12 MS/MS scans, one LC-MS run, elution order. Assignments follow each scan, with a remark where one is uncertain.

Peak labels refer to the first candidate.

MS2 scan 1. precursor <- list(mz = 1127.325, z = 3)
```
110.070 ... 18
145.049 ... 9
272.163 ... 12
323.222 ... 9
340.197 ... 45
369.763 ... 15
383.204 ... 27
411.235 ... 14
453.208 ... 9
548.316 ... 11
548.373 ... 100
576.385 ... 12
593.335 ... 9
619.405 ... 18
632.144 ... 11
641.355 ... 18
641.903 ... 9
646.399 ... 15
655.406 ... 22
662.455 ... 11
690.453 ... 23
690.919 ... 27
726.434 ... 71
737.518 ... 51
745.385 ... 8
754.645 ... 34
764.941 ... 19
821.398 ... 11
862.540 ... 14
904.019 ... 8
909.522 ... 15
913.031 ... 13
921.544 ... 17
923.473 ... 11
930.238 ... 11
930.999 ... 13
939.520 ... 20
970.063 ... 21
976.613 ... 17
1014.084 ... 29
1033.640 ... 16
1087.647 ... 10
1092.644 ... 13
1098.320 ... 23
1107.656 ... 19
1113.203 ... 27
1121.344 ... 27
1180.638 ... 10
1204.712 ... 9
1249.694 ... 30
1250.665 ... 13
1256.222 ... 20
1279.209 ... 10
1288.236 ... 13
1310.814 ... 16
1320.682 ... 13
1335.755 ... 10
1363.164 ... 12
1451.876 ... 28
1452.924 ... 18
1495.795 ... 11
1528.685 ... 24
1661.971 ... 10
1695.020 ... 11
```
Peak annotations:
- 548.373: y2
- 619.405: y3
- 646.399: b7-H2O^2
- 655.406: b7^2
- 690.453: y4
- 690.919: b8^2
- 726.434: b9^2
- 737.518: b1
- 764.941: y12-NH3^2
- 862.540: y6
- 1107.656: b16-NH3^2
- 1335.755: y10
- 1451.876: b9
Proposed peptides:
#1 [TMTpro]-K[TMTpro]PLTSSSAAPQRPISTQ[Deamidated]RTAAAPK[TMTpro] at M+2 (75%)
#2 none of these (25%)

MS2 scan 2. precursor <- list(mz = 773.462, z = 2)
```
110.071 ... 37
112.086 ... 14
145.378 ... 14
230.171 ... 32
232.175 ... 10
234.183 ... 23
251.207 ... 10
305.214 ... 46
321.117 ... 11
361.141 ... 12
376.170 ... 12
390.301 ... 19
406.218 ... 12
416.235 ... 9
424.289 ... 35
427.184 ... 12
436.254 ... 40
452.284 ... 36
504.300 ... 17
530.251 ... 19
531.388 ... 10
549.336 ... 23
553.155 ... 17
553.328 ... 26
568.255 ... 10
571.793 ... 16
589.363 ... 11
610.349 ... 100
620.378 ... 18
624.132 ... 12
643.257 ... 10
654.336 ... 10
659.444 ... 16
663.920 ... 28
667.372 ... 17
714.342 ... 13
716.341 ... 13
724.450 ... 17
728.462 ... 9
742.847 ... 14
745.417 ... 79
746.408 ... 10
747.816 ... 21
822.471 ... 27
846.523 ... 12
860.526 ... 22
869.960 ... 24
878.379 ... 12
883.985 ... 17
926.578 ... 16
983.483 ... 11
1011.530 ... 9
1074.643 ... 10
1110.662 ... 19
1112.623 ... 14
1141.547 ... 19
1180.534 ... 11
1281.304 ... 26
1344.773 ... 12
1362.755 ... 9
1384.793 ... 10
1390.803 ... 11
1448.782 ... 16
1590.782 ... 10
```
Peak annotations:
- 305.214: intact tag
- 436.254: b1
- 549.336: b2
- 620.378: b3
- 724.450: y4
- 822.471: b5
- 1110.662: y8
Proposed peptides:
#1 [TMTpro]-MLATTVSSK[TMTpro] (40%)
#2 none of these (60%)

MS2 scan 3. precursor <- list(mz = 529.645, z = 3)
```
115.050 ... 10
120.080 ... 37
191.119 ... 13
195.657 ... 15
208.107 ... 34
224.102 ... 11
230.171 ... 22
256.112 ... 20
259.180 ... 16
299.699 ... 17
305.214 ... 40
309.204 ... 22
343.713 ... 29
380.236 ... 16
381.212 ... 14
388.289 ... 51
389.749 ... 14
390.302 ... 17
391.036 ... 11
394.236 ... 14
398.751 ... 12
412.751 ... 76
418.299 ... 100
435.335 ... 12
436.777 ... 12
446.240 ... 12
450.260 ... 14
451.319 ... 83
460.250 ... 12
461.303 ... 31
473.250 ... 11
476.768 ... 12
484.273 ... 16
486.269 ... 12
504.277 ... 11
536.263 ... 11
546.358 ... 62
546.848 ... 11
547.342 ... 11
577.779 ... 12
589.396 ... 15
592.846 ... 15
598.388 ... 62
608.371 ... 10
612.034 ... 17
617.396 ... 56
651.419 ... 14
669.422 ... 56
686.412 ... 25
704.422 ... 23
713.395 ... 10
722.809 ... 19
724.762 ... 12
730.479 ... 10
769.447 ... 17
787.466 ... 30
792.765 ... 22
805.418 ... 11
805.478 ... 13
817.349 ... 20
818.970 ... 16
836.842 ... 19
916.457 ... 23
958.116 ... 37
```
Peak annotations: no assignments
Proposed peptides: no confident match

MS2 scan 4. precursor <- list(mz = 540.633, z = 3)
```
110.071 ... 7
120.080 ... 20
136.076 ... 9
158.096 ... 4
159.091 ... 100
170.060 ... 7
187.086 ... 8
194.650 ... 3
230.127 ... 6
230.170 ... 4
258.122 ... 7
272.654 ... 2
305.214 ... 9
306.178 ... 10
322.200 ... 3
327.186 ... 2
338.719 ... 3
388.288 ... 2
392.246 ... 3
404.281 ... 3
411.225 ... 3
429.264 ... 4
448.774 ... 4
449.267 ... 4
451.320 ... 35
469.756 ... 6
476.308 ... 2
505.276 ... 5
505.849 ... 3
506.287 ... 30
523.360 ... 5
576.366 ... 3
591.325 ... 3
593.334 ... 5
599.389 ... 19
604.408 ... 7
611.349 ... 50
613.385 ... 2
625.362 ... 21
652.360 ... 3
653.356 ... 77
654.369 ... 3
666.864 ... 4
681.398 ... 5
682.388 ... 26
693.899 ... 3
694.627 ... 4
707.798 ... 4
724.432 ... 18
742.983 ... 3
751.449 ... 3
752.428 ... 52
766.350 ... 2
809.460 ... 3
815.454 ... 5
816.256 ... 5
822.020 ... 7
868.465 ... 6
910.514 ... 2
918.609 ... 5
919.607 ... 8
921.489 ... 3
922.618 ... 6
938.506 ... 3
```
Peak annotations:
- 120.080: F immonium
- 159.091: W immonium
- 230.127: internal-WA-CO
- 258.122: internal-WA
- 305.214: intact tag
- 306.178: y2^2
- 392.246: b1
- 449.267: b2
- 451.320: y1
- 506.287: b3
- 611.349: y2
- 625.362: a4
- 653.356: b4
- 682.388: y3
- 724.432: a5
- 752.428: b5
- 868.465: y4
- 910.514: a6
- 938.506: b6
Proposed peptides:
#1 [TMTpro]-SGGFVWAC[Carbamidomethyl]K[TMTpro] (99%)

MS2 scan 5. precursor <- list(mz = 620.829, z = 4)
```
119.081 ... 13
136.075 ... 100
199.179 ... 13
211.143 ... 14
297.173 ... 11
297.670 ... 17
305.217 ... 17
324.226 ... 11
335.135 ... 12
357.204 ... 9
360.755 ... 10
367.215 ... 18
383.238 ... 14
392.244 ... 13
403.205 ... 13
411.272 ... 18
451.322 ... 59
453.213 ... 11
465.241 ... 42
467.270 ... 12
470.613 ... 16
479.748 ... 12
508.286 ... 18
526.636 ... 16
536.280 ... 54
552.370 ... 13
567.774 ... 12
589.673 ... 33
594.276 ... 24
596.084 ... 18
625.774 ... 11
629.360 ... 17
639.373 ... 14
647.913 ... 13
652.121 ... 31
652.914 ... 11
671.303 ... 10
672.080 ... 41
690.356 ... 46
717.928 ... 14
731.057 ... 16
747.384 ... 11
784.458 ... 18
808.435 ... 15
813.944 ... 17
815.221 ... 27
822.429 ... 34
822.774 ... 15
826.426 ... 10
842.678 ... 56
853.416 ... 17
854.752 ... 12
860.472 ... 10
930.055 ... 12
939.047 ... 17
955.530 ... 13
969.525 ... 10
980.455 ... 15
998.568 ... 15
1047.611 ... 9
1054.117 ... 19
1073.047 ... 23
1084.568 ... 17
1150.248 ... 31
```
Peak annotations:
- 136.075: Y immonium
- 297.670: y2-NH3^2
- 324.226: internal-PLL
- 335.135: internal-YGN
- 451.322: y1
- 465.241: b1
- 508.286: a2
- 536.280: b2
- 690.356: b4
- 813.944: y12^2
- 853.416: b5
- 969.525: y6
Proposed peptides:
#1 [TMTpro]-C[Carbamidomethyl]APGYYGNPLLIGSTC[Carbamidomethyl]K[TMTpro] at M+1 (70%)
#2 none of these (30%)

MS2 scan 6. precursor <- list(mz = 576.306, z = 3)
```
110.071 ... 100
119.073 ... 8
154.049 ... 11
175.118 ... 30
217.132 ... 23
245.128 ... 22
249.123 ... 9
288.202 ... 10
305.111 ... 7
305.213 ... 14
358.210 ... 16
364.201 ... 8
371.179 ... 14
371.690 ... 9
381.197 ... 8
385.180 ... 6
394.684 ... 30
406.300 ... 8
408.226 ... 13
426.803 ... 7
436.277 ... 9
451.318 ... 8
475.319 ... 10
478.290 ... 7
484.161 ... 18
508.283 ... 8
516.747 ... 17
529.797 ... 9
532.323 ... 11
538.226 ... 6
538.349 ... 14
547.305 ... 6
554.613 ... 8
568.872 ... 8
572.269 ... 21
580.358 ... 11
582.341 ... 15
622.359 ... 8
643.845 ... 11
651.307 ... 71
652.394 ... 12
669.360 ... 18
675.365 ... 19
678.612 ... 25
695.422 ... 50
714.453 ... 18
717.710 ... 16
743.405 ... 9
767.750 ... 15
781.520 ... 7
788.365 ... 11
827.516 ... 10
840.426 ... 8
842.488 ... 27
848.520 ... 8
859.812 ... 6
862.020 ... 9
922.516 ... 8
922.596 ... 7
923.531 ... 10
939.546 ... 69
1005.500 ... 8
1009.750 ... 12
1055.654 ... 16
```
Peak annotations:
- 110.071: H immonium
- 175.118: y1
- 217.132: internal-PF-CO
- 245.128: internal-PF
- 288.202: y2
- 305.213: intact tag
- 358.210: internal-PFL
- 394.684: b4^2
- 408.226: internal-FLF
- 508.283: a2
- 516.747: b6^2
- 582.341: y4
- 651.307: b3
- 695.422: y5
- 788.365: b4
- 842.488: y6
- 922.516: y7-NH3
- 939.546: y7
Proposed peptides:
#1 [TMTpro]-C[Carbamidomethyl]ADHPFLFFIR (99%)

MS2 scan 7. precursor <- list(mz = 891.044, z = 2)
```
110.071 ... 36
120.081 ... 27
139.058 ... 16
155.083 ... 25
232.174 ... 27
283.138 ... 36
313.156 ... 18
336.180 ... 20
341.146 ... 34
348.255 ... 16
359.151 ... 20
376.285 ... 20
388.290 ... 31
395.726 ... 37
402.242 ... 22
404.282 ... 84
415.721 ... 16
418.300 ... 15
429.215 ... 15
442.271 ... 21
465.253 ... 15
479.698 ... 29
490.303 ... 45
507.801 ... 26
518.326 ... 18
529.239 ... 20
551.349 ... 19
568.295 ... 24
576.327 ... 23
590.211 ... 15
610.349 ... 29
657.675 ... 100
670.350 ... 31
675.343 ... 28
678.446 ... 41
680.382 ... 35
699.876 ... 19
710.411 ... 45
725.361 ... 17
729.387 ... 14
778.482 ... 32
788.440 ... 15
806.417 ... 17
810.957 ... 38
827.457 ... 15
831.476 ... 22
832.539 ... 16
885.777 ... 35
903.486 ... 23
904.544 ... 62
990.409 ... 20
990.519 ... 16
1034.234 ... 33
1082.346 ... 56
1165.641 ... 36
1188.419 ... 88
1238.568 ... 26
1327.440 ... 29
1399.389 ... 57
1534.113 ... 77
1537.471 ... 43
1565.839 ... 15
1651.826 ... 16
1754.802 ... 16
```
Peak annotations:
- 120.081: F immonium
- 376.285: a1
- 404.282: b1
- 551.349: b2
- 678.446: y3
- 778.482: b4
- 904.544: y5
Proposed peptides:
#1 [TMTpro]-VFLNVPENLK[TMTpro] (55%)
#2 none of these (45%)

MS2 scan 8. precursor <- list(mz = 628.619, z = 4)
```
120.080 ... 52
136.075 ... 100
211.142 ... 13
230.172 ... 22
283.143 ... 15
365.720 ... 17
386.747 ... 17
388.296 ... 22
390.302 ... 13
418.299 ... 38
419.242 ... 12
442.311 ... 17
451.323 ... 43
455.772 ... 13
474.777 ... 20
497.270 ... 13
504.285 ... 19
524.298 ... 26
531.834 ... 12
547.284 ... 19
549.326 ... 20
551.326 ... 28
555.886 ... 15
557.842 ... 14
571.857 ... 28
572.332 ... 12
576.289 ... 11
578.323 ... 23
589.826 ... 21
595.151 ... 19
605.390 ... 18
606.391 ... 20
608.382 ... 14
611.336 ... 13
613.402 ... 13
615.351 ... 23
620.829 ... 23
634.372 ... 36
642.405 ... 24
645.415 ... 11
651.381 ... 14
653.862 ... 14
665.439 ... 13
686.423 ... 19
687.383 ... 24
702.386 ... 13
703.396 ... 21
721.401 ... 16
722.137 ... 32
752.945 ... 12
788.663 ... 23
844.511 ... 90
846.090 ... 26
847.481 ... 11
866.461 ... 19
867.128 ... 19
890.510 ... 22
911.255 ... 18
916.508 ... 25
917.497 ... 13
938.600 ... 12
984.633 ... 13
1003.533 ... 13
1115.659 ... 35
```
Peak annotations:
- 120.080: F immonium
- 136.075: Y immonium
- 390.302: a1
- 418.299: b1
- 442.311: y2^2
- 451.323: y1
- 555.886: y4^2
- 613.402: y5^2
- 634.372: b3
- 844.511: b5
- 890.510: y9^2
Proposed peptides:
#1 [TMTpro]-ISEPLYFMDNLK[TMTpro]K[TMTpro] at M+1 (99%)

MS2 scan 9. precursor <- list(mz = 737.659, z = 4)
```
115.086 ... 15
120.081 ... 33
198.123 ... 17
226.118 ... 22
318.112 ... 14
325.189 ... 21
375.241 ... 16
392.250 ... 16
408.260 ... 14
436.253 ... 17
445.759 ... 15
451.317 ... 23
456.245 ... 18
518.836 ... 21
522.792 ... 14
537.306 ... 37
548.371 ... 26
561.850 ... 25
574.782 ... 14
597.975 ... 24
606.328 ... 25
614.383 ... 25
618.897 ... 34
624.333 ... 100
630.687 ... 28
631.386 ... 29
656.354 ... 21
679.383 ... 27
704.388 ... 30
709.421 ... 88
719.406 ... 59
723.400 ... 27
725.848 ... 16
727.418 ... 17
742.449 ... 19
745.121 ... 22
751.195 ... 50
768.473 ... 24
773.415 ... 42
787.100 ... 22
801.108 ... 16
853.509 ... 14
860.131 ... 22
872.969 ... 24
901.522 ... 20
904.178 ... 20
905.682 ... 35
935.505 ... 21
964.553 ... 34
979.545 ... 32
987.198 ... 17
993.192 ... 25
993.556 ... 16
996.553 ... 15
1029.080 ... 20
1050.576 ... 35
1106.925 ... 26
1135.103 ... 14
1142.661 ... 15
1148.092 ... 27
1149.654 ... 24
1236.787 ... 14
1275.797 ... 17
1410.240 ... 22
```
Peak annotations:
- 120.081: F immonium
- 375.241: y3
- 518.836: b4^2
- 618.897: b6^2
- 704.388: y6
- 727.418: b8^2
- 935.505: b12^2
- 964.553: y8
- 1236.787: b6
- 1275.797: b7-H2O
Proposed peptides:
#1 [TMTpro]-K[TMTpro]IADSIGC[Carbamidomethyl]STNNILFLTDVTR at M+1 (45%)
#2 none of these (55%)

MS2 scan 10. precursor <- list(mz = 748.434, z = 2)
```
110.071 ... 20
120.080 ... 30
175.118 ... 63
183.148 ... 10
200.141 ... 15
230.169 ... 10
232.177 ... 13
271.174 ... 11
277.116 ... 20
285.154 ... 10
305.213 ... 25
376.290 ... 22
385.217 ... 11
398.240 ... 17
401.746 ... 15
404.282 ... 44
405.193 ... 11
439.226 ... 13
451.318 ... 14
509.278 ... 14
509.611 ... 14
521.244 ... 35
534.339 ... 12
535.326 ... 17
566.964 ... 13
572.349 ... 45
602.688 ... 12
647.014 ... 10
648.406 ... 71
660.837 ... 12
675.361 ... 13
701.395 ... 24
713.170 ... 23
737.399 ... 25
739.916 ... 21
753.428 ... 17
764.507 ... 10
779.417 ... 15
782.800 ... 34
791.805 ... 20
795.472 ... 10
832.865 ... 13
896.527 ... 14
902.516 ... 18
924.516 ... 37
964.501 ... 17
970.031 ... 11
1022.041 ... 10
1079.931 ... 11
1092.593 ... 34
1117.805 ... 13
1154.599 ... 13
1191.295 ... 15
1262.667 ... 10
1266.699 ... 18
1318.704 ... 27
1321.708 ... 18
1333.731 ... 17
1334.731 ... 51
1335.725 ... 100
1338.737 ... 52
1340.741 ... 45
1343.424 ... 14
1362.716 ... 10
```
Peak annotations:
- 120.080: F immonium
- 175.118: y1
- 271.174: y2-NH3
- 285.154: internal-VAN
- 305.213: intact tag
- 376.290: a1
- 385.217: y3-NH3
- 398.240: internal-VANL
- 404.282: b1
- 521.244: internal-MLFE
- 535.326: b2
- 572.349: y5
- 648.406: b3
- 701.395: y6
- 739.916: parent-NH3^2
- 795.472: b4
- 896.527: a5
- 924.516: b5
- 1092.593: y9
Proposed peptides:
#1 [TMTpro]-VMLFEVANLR (99%)

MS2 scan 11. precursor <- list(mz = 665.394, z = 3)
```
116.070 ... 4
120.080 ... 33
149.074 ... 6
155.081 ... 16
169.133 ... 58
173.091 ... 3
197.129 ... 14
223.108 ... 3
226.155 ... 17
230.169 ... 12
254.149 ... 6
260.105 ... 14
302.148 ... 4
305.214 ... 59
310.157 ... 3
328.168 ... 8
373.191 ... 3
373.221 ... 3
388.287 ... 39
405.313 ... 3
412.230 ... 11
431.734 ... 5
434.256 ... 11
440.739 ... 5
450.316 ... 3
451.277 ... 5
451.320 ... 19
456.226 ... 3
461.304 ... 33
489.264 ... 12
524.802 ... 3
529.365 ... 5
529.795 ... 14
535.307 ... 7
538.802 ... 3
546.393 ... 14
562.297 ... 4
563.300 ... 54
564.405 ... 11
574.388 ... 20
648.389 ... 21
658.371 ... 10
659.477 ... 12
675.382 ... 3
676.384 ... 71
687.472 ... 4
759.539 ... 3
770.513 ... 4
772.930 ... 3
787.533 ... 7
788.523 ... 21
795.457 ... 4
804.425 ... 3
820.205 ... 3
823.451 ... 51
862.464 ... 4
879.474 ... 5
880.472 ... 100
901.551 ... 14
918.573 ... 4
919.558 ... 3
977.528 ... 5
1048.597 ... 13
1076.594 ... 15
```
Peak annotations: no assignments
Proposed peptides: not identified

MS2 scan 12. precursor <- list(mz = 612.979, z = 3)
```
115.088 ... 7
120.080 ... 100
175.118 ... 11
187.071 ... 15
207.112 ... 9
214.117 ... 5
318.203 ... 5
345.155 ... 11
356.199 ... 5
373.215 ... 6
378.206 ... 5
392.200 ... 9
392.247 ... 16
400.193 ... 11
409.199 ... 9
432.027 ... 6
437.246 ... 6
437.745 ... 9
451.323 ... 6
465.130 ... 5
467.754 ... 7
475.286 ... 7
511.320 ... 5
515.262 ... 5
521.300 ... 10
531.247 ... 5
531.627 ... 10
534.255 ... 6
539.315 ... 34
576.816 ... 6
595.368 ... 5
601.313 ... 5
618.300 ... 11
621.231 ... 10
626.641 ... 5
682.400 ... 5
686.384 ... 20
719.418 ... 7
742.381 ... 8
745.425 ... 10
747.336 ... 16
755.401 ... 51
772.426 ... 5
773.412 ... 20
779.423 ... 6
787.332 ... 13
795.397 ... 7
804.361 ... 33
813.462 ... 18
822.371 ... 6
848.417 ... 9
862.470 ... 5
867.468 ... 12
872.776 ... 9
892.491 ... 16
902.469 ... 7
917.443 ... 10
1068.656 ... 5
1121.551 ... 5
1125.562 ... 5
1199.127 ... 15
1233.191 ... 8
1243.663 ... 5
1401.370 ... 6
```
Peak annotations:
- 120.080: F immonium
- 175.118: y1
- 187.071: internal-GE
- 392.247: b1
- 400.193: y4
- 511.320: a2
- 521.300: b2-H2O
- 539.315: b2
- 618.300: y6
- 686.384: b3
- 747.336: y7
- 755.401: b4-H2O
- 773.412: b4
- 787.332: y8-NH3
- 804.361: y8
- 902.469: b5-H2O
- 917.443: y9
Proposed peptides:
#1 [TMTpro]-SFFSFLGEAFD[Dehydrated]GAR (85%)
#2 none of these (15%)

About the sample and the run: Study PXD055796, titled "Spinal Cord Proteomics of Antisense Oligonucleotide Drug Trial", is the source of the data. Sample source (organism): Homo sapiens. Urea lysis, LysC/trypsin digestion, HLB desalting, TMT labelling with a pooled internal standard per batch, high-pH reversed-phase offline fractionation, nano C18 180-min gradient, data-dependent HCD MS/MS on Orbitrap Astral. Recorded for this sample: run type: fraction series; material: spinal cord tissue; extract: high-pH reversed-phase peptide fraction; fraction: 25. Peptides were produced with trypsin as the protease. The mass spectrometer used was Orbitrap Astral, with HCD as the fragmentation method.